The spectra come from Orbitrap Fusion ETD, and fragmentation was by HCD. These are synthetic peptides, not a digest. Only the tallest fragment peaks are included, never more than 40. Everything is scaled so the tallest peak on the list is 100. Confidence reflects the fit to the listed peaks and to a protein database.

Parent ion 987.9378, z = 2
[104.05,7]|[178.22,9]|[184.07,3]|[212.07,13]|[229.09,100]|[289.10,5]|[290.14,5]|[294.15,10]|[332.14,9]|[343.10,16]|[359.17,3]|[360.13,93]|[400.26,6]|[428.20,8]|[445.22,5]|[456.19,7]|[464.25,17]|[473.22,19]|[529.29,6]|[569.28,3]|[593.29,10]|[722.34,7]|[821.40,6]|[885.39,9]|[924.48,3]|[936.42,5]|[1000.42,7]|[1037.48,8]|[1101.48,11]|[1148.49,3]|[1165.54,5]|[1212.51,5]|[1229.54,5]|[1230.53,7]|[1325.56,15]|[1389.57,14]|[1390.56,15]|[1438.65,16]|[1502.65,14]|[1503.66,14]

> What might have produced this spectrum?
NNMILC[Carbamidomethyl]QTDYEEGLM[Oxidation]K - 99%

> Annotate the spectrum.
294.15 [y2 +M[Oxidation]K]; 464.25 [y4 +GL]; 593.29 [y5 +E]; 722.34 [y6 +E]; 885.39 [y7 +Y]; 1000.42 [y8 +D]; 1101.48 [y9 +T]; 1229.54 [y10 +Q]; 1389.57 [y11 +C[Carbamidomethyl]]; 1502.65 [y12 +L]; 229.09 [b2 +NN]; 360.13 [b3 +M]; 473.22 [b4 +I]; 400.26 [y4-CH4SO]; 529.29 [y5-CH4SO]; 821.40 [y7-CH4SO]; 936.42 [y8-CH4SO]; 1037.48 [y9-CH4SO]; 1165.54 [y10-CH4SO]; 1212.51 [y10-NH3]; 1325.56 [y11-CH4SO]; 1438.65 [y12-CH4SO]; 212.07 [b2-NH3]; 343.10 [b3-NH3]; 456.19 [b4-NH3]; 569.28 [b5-NH3]; 332.14 [a3]; 445.22 [a4]; 289.10 [int C[Carbamidomethyl]Q]; 359.17 [int NMI]; 104.05 [immonium M]; 1230.53 [y10 iso1]; 1390.56 [y11 iso1]; 1503.66 [y12 iso1]

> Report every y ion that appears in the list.
y2, y4, y5, y6, y7, y8, y9, y10, y11 and y12.